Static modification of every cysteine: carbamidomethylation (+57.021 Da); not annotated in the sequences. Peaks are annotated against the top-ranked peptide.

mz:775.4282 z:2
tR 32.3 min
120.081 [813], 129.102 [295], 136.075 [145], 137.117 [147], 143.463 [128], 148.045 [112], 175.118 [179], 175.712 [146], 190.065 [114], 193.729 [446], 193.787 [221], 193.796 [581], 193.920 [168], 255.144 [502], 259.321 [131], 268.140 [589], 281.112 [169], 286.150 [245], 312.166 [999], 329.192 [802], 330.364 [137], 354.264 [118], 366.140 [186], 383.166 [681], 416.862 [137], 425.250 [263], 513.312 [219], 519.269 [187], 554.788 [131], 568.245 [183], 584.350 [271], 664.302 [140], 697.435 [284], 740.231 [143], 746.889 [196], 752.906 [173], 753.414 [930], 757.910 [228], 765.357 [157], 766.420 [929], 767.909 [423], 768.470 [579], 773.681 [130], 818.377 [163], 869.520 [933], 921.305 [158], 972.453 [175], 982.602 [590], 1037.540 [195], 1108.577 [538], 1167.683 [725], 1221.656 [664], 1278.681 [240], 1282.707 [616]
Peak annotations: 175.12 is y1, 329.19 is y3, 513.31 is y5, 584.35 is y6, 697.44 is y7, 768.47 is y8, 869.52 is y9, 982.60 is y10, 1167.68 is y12, 1282.71 is y13, 268.14 is b2, 383.17 is b3, 568.25 is b5, 1037.54 is b10, 519.27 is b10^2+, 1108.58 is b11, 554.79 is b11^2+, 1221.66 is b12, 1278.68 is b13, 255.14 is y2-NH3, 312.17 is y3-NH3, 425.25 is y4-NH3, 366.14 is b3-NH3, 664.30 is b6-NH3, 765.36 is b7-NH3, 766.42 is precursor-H2O^2+
Hits: {"[Gln->pyro-Glu]-QRDANLTALAAIGPR": "secure"}
Formula: C66H112N22O21 | Error: +3.0 ppm | Protein match: Transcription initiation factor TFIID subunit 4 (TAF4, O00268) | Location: 1001-1015 | Taxon: Homo sapiens | Order not shown by the fragments: Q1-R2, A4-N5

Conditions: The analysed material came from Homo sapiens. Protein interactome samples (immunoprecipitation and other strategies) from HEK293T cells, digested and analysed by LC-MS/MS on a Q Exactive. Sample details: strain: HEK293T; material: cells. The digest was prepared with trypsin. The method of fragmentation was HCD.